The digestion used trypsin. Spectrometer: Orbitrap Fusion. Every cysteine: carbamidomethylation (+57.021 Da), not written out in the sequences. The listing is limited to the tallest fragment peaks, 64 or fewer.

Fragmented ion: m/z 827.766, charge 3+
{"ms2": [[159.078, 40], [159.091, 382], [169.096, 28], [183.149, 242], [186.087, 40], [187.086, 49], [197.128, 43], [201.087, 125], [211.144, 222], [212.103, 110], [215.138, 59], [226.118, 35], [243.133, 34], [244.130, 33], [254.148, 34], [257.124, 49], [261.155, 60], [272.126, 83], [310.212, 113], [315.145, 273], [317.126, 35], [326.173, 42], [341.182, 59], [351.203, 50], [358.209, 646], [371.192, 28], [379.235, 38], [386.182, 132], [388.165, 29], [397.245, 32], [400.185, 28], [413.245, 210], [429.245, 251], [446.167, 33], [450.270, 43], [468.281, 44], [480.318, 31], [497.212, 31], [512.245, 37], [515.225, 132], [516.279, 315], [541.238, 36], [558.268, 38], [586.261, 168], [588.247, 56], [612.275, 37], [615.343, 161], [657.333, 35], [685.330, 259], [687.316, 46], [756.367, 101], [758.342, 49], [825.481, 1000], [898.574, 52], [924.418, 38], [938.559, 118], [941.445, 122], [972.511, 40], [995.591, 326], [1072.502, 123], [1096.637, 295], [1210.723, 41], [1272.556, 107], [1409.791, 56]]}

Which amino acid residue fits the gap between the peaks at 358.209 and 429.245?
The spacing of 71.036 matches alanine (A), whose residue mass is 71.037.

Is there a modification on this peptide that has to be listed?
No modifications to list.

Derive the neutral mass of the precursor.
2480.276 Da, calculated as (m/z − 1.00728) × 3.

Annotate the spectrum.
261.155 (y2 +NK); 358.209 (y3 +P); 429.245 (y4 +A); 516.279 (y5 +S); 615.343 (y6 +V); 825.481 (y8 +PL); 413.245 (y8^2); 938.559 (y9 +L); 995.591 (y10 +G); 1096.637 (y11 +T); 1409.791 (y14 +AEI); 315.145 (b3 +AGW); 386.182 (b4 +A); 515.225 (b5 +E); 586.261 (b6 +A); 685.330 (b7 +V); 756.367 (b8 +A); 941.445 (b10 +AN); 1272.556 (b13 +MAE); 244.130 (y2-NH3); 341.182 (y3-NH3); 497.212 (b5-H2O); 924.418 (b10-NH3); 558.268 (a6); 657.333 (a7); 159.078 (int. TG); 169.096 (int. AP); 183.149 (int. LP-CO); 186.087 (int. AN); 197.128 (int. IT-H2O); 201.087 (int. AE); 211.144 (int. LP); 212.103 (int. PN); 215.138 (int. IT); 243.133 (int. EI); 257.124 (int. AAN); 272.126 (int. AEA); 310.212 (int. PLV); 317.126 (int. ANM); 371.192 (int. AEAV); 388.165 (int. AANM); 397.245 (int. PLVS); 446.167 (int. NMAE); 468.281 (int. PLVSA); 159.091 (Imm-W)

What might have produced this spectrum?
AGWAEAVAANMAEITGLPLVSAPNK
Conf.: 0.99

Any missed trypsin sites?
Missed sites: 0.